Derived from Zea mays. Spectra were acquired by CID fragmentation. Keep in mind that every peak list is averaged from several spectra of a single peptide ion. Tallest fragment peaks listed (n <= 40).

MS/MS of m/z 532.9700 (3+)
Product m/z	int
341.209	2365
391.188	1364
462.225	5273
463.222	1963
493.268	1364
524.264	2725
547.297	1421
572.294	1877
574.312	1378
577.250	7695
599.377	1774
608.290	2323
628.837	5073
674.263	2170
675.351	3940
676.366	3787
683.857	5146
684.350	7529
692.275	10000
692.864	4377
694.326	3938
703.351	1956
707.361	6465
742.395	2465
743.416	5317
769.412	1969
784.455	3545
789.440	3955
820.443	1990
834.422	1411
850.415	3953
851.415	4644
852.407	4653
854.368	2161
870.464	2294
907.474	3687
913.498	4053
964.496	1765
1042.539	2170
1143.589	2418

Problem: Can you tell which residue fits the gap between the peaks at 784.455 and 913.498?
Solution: Gap of 129.043 observed, consistent with residue mass 129.043 for glutamate (E).

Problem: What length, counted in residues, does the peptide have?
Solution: Its length is 14 residues.

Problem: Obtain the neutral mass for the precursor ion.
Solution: Take the m/z, subtract 1.00728, multiply what remains by 3, and you get 1595.888 Da.

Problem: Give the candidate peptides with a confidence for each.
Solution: IVQLTEEGQLNKPK, 99%

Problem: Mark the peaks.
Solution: 341.21 (b3); 572.29 (y10++); 599.38 (y5); 628.84 (y11++); 683.86 (y12-H2O++); 684.35 (y12-NH3++); 692.86 (y12++); 742.40 (y13++); 784.46 (y7); 913.50 (y8); 1042.54 (y9); 1143.59 (y10)

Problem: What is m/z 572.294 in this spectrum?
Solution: That's y10++ at m/z 572.294, in other words the last 10 residues (TEEGQLNKPK), charge 2+.

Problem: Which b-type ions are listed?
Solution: b3.